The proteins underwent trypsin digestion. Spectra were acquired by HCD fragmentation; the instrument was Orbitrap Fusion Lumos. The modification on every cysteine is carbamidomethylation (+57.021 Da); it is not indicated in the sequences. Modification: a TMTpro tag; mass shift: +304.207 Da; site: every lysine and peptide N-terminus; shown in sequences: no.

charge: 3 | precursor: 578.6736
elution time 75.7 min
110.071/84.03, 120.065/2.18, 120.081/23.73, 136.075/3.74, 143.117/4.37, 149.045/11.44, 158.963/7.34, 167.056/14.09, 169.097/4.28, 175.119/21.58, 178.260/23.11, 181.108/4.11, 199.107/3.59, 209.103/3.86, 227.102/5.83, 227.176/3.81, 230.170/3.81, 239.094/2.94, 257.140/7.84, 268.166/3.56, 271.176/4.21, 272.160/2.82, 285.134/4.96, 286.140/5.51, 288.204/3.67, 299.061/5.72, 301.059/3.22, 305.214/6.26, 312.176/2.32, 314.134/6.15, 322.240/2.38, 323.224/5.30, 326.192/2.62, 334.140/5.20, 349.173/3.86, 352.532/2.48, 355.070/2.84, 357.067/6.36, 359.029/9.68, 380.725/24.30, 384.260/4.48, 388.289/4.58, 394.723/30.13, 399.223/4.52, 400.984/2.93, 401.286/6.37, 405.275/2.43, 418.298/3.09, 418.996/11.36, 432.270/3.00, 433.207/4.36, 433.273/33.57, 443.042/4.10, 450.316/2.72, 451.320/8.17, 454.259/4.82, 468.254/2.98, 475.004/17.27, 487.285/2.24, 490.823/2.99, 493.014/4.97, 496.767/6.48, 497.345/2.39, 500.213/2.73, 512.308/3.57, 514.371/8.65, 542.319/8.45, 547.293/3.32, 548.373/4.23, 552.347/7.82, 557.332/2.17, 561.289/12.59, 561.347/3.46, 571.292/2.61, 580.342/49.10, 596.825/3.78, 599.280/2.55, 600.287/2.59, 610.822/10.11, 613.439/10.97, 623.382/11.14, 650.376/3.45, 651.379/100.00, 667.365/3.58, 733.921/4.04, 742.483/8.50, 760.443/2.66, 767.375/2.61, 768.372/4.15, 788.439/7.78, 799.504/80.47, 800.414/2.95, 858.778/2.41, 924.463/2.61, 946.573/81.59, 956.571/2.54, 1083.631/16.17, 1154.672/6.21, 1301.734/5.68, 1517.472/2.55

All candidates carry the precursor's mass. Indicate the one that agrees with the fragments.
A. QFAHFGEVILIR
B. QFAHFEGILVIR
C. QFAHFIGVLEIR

QFAHFGEVILIR, choice A.

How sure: firm
Peak identities: 110.071 immonium H, 120.081 immonium F, 175.119 y1, 181.108 int AH-CO, 209.103 int AH, 227.176 int IL, 257.140 int HF-CO, 271.176 y2-NH3, 285.134 int HF, 286.140 int GEV, 288.204 y2, 305.214 whole tag, 334.140 int FGE, 384.260 y3-NH3, 394.723 b4++, 399.223 int GEVI, 401.286 y3, 405.275 a1, 433.207 int FGEV, 433.273 b1, 468.254 b5++, 496.767 b6++, 497.345 y4-NH3, 514.371 y4, 542.319 y9++, 552.347 a2, 561.289 b7++, 580.342 b2, 610.822 b8++, 613.439 y5, 623.382 a3, 651.379 b3, 667.365 b9++, 742.483 y6, 760.443 a4, 788.439 b4, 799.504 y7, 946.573 y8, 1083.631 y9, 1154.672 y10, 1301.734 y11